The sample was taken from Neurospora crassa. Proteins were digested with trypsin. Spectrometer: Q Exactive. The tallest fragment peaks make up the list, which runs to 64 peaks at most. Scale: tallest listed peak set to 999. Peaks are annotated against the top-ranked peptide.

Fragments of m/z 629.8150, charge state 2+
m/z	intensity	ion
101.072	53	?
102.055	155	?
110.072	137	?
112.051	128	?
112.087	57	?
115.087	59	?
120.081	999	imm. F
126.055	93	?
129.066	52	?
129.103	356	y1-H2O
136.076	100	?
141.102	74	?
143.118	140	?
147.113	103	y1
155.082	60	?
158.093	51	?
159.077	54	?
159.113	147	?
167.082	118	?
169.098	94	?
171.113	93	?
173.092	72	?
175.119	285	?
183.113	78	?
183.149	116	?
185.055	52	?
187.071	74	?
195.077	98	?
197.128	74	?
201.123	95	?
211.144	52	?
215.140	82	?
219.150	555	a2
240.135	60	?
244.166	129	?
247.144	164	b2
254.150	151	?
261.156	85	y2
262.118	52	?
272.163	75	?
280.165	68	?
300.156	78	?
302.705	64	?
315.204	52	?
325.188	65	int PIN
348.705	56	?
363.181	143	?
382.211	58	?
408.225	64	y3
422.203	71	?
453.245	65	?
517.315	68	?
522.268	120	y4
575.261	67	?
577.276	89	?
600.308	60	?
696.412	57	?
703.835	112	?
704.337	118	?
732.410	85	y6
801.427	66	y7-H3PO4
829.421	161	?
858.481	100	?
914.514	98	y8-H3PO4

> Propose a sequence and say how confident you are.
* FVIS[+79.9663]PINFNK - very strong

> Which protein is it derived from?
Uncharacterized protein (NCU07445, Q7SF09), residues 149 to 158.